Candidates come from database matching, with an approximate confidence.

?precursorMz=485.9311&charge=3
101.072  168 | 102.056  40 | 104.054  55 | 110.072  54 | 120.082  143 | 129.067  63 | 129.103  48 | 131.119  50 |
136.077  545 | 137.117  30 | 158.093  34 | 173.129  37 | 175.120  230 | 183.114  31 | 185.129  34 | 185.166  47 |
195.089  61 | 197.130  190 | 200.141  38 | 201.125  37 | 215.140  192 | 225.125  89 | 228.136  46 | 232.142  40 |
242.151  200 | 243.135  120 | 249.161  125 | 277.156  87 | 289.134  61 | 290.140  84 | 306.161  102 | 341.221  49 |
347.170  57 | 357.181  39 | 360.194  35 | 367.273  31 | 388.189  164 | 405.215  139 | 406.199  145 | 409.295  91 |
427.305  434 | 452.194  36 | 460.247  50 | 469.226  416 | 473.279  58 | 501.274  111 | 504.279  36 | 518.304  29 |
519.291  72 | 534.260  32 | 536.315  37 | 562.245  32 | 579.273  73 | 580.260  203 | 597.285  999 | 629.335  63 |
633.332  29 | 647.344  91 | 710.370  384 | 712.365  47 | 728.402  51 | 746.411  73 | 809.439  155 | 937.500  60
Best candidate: ELYLQVIQYMR [high, 99%]
Molecular formula: C67H106N16O18S | Error: +8.4 ppm | Share of listed intensity explained: 73% | Bonds covered: 9 of 10 | Taxon: Homo sapiens | Precursor neutral mass: 1454.771 Da | Order taken from the database: E1-L2
Peaks accounted for:
imm(Q) 101.072
a1 102.056
imm(M) 104.054
imm(Y) 136.077
y1-17 158.093
y1 175.120
int. QV-28 200.141
a2 215.140
b2-18 225.125
int. QV 228.136
int. LQ 242.151
b2 243.135
int. LY-28 249.161
int. LY 277.156
y2-17 289.134
y2 306.161
int. LQV 341.221
b3-18 388.189
int. YLQ 405.215
b3 406.199
y3-17 452.194
y3 469.226
b4-18 501.274
int. LYLQ 518.304
y4-18 579.273
y4-17 580.260
y4 597.285
b5-18 629.335
b5 647.344
y5 710.370
b6-18 728.402
b6 746.411
y6 809.439
y7 937.500

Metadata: Sample species: Homo sapiens. Sample conditions: extract: whole proteome; method: triplex SILAC (light/medium/heavy), basic reversed-phase fractionation, Q Exactive; silac mix: light DMSO, medium lenalidomide 1 uM, heavy lenalidomide 10 uM; fraction: 23. Digestion of the proteins employed trypsin. Ion dissociation was performed by HCD.